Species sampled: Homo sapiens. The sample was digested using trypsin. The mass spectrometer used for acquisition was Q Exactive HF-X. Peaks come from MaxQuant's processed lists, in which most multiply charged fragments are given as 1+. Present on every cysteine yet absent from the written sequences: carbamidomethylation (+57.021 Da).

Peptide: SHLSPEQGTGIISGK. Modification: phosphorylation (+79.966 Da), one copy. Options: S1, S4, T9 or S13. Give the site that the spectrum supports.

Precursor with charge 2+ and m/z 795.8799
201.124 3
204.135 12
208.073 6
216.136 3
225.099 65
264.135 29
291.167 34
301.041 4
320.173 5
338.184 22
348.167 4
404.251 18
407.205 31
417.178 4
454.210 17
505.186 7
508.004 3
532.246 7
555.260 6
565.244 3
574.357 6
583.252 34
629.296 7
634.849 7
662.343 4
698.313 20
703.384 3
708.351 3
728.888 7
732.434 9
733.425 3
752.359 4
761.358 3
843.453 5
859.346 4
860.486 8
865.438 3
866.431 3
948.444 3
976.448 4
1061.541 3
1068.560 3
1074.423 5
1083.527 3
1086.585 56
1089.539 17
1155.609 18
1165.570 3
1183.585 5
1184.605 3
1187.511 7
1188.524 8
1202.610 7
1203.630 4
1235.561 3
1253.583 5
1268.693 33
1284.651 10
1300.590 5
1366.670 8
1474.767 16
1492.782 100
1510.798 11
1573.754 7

Placement on S4 fits b2+ at 225.099, b3+ at 338.184 and y13+ at 1366.670; placement on S1 does not. Fits S4, not T9: y8+ at 732.434, y9+ at 860.486 and y11+ at 1086.585. The fragment evidence, y3+ at 291.167, y4+ at 404.251 and y11+ at 1086.585, agrees with S4 but not with S13. The modification is located at S4, i.e. SHLS[+79.9663]PEQGTGIISGK.

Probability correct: 99%
Ions assigned: b2+ 225.10; y11+ 1086.59; y3+ 291.17; y13-H3PO4+ 1268.69; b4-H3PO4+ 407.21; b3+ 338.18; y12-H3PO4+ 1155.61; y4+ 404.25; b11-H3PO4+ 1089.54; y2+ 204.14; y8+ 732.43; y13+ 1366.67; b11+ M+1 1188.52; y9+ 860.49; b11+ 1187.51; b12-H3PO4+ 1202.61; y13-H3PO4++ 634.85; b4+ 505.19; y6+ 574.36; y12+ 1253.58; b3-H2O+ 320.17; y9-NH3+ 843.45; b10+ 1074.42; b12+ 1300.59; b10-H3PO4+ 976.45; b7+ 859.35; y14++ 752.36; y11-H2O+ 1068.56; y12-H2O+ 1235.56; y14-H3PO4++ 703.38; internal IS 201.12; b7-H3PO4+ 761.36